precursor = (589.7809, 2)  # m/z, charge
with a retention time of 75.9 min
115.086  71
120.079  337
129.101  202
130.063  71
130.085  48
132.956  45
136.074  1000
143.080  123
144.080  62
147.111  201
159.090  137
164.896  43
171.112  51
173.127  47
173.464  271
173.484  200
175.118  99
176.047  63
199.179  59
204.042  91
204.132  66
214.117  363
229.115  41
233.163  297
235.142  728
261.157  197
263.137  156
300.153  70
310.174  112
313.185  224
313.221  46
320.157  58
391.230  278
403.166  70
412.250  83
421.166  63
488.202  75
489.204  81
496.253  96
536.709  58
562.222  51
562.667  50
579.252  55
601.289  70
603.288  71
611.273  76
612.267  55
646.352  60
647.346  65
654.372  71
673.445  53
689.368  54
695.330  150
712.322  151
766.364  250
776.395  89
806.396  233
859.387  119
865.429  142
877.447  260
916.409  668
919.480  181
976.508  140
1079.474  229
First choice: VYGFTDWYK (confidence 99%)
Modifications: none
Bonds covered: 8 of 8
Stretches of unproven order: none
Marked peaks: 147.111 = y1, 310.174 = y2, 496.253 = y3, 611.273 = y4, 712.322 = y5, 859.387 = y6, 916.409 = y7, 1079.474 = y8, 263.137 = b2, 320.157 = b3, 129.101 = y1-H2O, 130.085 = y1-NH3, 235.142 = a2, 421.166 = int. GFTD, 120.079 = Imm-F, 136.074 = Imm-Y, 159.090 = Imm-W

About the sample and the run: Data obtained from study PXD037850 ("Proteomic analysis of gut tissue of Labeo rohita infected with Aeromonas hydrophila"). The sample comes from Labeo rohita. The sample: material: intestine tissue; treatment: vehicle (PBS injection); time: 48 hours post infection. Digestion enzyme: trypsin. The measurements used Orbitrap Fusion as the mass spectrometer and HCD for fragmentation.